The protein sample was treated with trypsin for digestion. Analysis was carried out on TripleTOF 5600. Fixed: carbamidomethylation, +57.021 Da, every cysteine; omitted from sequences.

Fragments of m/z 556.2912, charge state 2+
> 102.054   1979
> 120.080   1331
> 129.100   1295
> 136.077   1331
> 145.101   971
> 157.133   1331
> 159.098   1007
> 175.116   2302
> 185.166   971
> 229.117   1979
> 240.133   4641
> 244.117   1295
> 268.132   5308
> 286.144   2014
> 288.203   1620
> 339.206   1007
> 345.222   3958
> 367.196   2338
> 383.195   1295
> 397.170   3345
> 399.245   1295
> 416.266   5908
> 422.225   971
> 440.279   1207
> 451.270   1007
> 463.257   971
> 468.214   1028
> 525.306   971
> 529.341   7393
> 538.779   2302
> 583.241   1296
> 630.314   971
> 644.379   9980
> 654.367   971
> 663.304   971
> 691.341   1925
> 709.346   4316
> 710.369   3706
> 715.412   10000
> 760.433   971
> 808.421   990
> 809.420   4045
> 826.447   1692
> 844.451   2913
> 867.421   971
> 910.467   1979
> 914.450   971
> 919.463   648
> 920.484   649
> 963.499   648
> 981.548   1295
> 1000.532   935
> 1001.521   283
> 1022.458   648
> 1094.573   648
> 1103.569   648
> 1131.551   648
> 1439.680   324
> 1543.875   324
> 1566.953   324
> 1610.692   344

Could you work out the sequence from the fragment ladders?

With a charge of 2+, the precursor at m/z 556.2912 amounts to 1110.568 Da as a neutral molecule.

In the y series, reading runs from the C-terminus and begins at water plus a proton (19.018):
y1 175.116: +156.098 = R
y2 288.203: +113.087 = L/I
y3 345.222: +57.019 = G
y4 416.266: +71.044 = A
y5 529.341: +113.075 = L/I
y6 644.379: +115.038 = D
y7 715.412: +71.033 = A
y8 844.451: +129.039 = E
y10 1000.532: +156.081 = a gap (could be G + V, in either order)
Intact peptide (MH+) less the final y ion: 111.04 = an unresolved gap

b ions: N-terminus first, starting mass one proton (1.007):
b ion 268.132: +267.125 = an unresolved gap
b ion 397.170: +129.038 = E
b ion 468.214: +71.044 = A
b ion 583.241: +115.027 = D

Reading, N- to C-terminus: [111.04 Da][156.081 Da]EADLAGLR (unresolved stretches are given as masses). L stands for leucine or isoleucine, which have the same mass.

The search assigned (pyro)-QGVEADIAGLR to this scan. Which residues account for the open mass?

111.04: (pyro)-Q, 111.032 by calculation
156.081: GV, 156.090 by calculation
Whole peptide: calculated 1110.567 Da, measured 1110.568.

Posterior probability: 99%
Fragment annotation: 715.412: y7+, 644.379: y6+, 529.341: y5+, 416.266: y4+, 268.132: b3+, 240.133: a3+, 345.222: y3+, 397.170: b4+, 844.451: y8+, 175.116: y1+, 102.054: imm. E, 229.117: int(VE), 826.447: y8-H2O+, 288.203: y2+, 583.241: b6+, 468.214: b5+, 463.257: y9-H2O++, 1000.532: y10+, 919.463: b10-H2O+